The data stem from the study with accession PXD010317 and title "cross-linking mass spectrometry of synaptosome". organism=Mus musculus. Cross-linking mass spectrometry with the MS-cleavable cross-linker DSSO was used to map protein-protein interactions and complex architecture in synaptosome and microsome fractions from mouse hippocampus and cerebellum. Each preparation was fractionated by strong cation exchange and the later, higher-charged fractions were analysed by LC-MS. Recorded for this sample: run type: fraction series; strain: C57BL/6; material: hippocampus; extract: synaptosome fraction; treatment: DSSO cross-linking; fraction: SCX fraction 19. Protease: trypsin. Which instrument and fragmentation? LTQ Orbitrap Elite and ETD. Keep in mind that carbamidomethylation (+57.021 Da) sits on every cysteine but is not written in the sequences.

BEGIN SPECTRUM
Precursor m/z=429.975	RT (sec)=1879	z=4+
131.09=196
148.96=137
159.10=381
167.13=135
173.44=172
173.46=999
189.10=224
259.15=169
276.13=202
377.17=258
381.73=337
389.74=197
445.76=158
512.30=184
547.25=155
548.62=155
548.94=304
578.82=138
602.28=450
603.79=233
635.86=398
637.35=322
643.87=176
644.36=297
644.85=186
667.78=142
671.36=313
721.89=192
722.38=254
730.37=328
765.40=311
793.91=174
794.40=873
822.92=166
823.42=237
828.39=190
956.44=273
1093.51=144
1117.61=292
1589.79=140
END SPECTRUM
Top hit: GGGSTQPEPQHLRPQK
How sure: 99%
Elemental formula: C72H117N25O24
Bonds covered: 12 of 15
Precursor neutral mass: 1715.871 Da
Residues whose order the peaks leave open: Q6-P7, E8-P9, R13-P14
Ions assigned:
131.09  z_1
189.10  c_3
259.15  z_2
276.13  c_4
377.17  c_5
381.73  z_6++
445.76  z_7++
512.30  z_4
547.25  c_11++
548.62  z_15+++
602.28  c_7
603.79  c_12++
671.36  z_11++
721.89  z_12++
730.37  c_14++
765.40  z_13++
793.91  z_14++
794.40  c_15++
828.39  c_9
956.44  c_10
1093.51  c_11
1117.61  z_9+H